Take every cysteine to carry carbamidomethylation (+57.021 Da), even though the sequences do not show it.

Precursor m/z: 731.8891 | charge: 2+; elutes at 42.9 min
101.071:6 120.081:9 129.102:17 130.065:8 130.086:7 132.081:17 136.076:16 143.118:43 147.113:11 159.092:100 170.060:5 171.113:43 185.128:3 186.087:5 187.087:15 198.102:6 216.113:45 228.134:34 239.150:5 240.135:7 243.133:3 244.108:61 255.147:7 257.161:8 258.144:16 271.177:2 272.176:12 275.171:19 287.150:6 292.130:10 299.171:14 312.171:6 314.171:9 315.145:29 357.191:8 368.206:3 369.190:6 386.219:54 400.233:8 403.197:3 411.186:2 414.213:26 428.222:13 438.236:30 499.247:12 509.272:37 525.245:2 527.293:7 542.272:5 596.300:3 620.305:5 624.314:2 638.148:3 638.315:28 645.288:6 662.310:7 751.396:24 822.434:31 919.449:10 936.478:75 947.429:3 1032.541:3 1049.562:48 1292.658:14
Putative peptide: VAGWINALEAYQK [99%]
Modified residues: none | Formula: C68H103N17O19 | Explained intensity: 83% | Taxon: Homo sapiens | Precursor neutral mass: 1461.764 Da
Ion assignments: 101.07 -> immonium Q, 129.10 -> y1-H2O, 130.09 -> y1-NH3, 136.08 -> immonium Y, 143.12 -> a2, 147.11 -> y1, 159.09 -> immonium W, 171.11 -> b2, 185.13 -> internal AL, 186.09 -> internal NA, 216.11 -> internal GW-CO, 228.13 -> b3, 243.13 -> internal LE, 244.11 -> internal GW, 257.16 -> y2-H2O, 258.14 -> y2-NH3, 275.17 -> y2, 292.13 -> internal YQ, 299.17 -> internal INA, 314.17 -> internal ALE, 315.15 -> internal AGW, 357.19 -> internal GWI, 386.22 -> a4, 414.21 -> b4, 438.24 -> y3, 509.27 -> y4, 527.29 -> b5, 620.31 -> y5-H2O, 624.31 -> b6-NH3, 638.32 -> y5, 751.40 -> y6, 822.43 -> y7, 919.45 -> y8-NH3, 936.48 -> y8, 1032.54 -> y9-NH3, 1049.56 -> y9, 1292.66 -> y11

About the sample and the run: The sample material stems from Homo sapiens. The sample: run type: fraction series; strain: MHCC97H; material: cells; health: hepatocellular carcinoma; method: Q Exactive, data-dependent LC-MS/MS. Fragmentation method: HCD.